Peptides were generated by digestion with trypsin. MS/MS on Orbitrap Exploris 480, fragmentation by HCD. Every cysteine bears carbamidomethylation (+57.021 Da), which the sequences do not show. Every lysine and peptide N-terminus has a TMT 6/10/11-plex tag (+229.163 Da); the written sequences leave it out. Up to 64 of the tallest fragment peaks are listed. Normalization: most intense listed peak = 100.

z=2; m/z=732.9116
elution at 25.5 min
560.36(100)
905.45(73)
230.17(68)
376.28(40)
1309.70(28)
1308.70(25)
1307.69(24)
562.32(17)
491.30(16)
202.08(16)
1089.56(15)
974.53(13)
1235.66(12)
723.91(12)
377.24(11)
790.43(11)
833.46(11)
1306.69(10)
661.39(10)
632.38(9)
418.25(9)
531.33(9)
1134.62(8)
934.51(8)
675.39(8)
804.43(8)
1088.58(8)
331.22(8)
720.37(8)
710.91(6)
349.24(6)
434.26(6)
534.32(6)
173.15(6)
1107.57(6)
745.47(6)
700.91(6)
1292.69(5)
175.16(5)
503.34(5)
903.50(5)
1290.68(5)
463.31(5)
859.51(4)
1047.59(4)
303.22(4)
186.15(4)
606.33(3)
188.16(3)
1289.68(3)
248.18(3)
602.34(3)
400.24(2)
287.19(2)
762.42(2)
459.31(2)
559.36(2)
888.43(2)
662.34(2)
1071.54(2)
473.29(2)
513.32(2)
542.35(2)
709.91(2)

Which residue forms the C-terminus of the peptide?
K, that is, lysine.

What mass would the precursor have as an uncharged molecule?
1463.809 Da, calculated as (m/z − 1.00728) × 2.

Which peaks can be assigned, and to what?
y3 (560.36), b6 (905.45), cleaved tag (230.17), y1 (376.28), b3 (562.32), parent-H2O++ (723.91), b1 (377.24), b5 (790.43), b4 (661.39), y4 (675.39), y5 (804.43), y8 (1088.58), a1 (349.24), b2 (434.26), a3 (534.32), y6 (903.50), y2 (463.31), b6-NH3 (888.43), y3-H2O (542.35)

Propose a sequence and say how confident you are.
- FGQVEDPSK: 0.98
Looks chimeric with: TSLTLNDDK/2 at m/z 732.92, with b2 (418.25), y2 (491.30), b3 (531.33), y3 (606.33), b4 (632.38), y4 (720.37), b5 (745.47), y5 (833.46), b6 (859.51), y6 (934.51), b7 (974.53), y7 (1047.59), b8 (1089.56), y8 (1134.62)